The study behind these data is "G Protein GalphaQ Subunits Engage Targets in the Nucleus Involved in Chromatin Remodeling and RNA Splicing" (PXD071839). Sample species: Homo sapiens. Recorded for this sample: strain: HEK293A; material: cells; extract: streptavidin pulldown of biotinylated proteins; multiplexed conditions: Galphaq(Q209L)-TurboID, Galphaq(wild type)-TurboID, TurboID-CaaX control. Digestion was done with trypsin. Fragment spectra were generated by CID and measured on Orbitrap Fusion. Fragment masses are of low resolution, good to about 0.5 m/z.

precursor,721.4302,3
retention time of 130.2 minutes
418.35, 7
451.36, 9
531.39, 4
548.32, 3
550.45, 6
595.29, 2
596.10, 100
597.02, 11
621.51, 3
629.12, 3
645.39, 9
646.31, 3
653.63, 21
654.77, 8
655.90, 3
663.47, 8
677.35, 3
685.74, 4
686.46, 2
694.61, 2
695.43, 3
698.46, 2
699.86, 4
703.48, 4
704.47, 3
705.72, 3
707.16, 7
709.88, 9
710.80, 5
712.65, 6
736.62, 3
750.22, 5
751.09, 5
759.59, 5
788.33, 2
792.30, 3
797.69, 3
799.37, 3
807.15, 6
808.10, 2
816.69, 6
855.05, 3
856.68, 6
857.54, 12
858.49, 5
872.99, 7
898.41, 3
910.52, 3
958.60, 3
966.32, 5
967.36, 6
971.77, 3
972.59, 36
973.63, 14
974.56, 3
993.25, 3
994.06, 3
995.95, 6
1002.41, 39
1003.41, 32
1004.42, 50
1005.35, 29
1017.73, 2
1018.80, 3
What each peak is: b1 at 418.35, y1 at 451.36, b2 at 531.39, y2 at 550.45, y7^2 at 596.10, b3 at 645.39, b3 isotope at 646.31, y8^2 at 653.63, y3 at 663.47, b5 at 857.54, b5 isotope at 858.49, y12^2 at 872.99, b6 at 972.59, b6 isotope at 973.63
Peptide: (tmtpro)-LLNPDDLREEIVK(tmtpro)
Est. probability: 99%
Modifications: a TMTpro tag on the N-terminus and a TMTpro tag on K13
Elemental formula: C84[13C]14H166N20[15N]4O29
Explained intensity: 42%
Cleavages seen: 8 of 12
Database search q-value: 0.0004
Species: Homo sapiens
Neutral mass: 2161.269 Da
Order taken from the database: P4-D5, L7-E10